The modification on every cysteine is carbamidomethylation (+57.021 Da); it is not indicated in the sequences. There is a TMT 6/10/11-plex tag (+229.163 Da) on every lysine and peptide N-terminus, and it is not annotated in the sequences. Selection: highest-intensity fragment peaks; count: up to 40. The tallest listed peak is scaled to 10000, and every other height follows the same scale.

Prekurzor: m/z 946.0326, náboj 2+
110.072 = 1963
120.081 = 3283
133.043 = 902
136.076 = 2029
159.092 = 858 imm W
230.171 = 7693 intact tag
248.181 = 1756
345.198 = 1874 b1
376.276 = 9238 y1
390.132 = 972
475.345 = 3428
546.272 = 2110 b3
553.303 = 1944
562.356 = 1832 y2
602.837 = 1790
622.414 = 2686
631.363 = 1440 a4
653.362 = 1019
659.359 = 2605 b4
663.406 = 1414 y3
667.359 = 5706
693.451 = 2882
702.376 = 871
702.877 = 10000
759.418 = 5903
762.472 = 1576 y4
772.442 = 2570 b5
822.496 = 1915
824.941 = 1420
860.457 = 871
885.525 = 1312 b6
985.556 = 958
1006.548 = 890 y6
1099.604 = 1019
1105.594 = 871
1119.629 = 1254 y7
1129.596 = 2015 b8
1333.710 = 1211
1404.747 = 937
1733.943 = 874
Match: DSNLLLEDVTWK (99%)
Mods: only the fixed ones
Error: +0.1 ppm
Matched intensity: 40%
Backbone bonds with an ion: 9 of 11
Stretches of unproven order: S2-N3, E7-D8

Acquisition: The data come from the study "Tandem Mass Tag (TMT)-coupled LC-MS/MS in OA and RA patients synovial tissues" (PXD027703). Material from Homo sapiens was analysed. Recorded for this sample: run type: fraction series; material: synovial tissue; mixed groups: rheumatoid arthritis pools and osteoarthritis pools; extract: high pH reversed-phase peptide fraction. Protease used: trypsin. Recorded with HCD fragmentation (instrument: Q Exactive).